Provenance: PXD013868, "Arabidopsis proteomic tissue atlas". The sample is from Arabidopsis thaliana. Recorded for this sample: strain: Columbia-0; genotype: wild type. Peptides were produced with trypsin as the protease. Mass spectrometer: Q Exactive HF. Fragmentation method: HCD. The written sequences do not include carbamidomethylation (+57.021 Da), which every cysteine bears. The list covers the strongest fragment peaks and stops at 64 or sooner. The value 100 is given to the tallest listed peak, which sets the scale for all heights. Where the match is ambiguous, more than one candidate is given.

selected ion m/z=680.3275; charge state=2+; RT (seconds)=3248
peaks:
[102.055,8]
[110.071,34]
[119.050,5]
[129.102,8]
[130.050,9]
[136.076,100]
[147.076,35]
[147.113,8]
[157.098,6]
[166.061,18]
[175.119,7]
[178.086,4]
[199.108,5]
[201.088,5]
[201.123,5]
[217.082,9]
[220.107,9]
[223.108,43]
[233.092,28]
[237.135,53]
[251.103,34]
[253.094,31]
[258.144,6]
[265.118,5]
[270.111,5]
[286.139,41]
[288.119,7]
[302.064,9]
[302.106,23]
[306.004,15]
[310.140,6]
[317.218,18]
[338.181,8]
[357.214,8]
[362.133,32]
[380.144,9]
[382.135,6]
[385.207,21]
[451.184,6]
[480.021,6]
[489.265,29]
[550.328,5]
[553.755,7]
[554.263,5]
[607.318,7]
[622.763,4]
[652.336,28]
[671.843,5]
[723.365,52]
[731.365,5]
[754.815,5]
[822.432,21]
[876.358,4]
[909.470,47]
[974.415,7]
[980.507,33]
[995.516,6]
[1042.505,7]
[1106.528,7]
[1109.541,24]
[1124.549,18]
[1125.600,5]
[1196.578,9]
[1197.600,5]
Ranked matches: {"YSEASVAYGDGLK": "very strong, 99%"}
Modified residues: none
Formula: C60H90N14O22
Monoisotopic mass: 1358.6354 Da
Mass error: +3.7 ppm
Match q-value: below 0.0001
Measured neutral mass: 1358.640 Da
Stretches of unproven order: G9-D10, G11-L12
Interpreted peaks: imm(E) at 102.06 | y1-H2O at 129.10 | imm(Y) at 136.08 | y1 at 147.11 | internal-EA at 201.09 | internal-SE at 217.08 | a2 at 223.11 | b2-H2O at 233.09 | b2 at 251.10 | internal-ASV at 258.14 | internal-SEA-H2O at 270.11 | internal-DGL at 286.14 | internal-SEA at 288.12 | y3 at 317.22 | b3-H2O at 362.13 | b3 at 380.14 | b4 at 451.18 | y5 at 489.27 | y6 at 652.34 | y7 at 723.37 | y8 at 822.43 | y9 at 909.47 | y10 at 980.51 | y11 at 1109.54 | y12 at 1196.58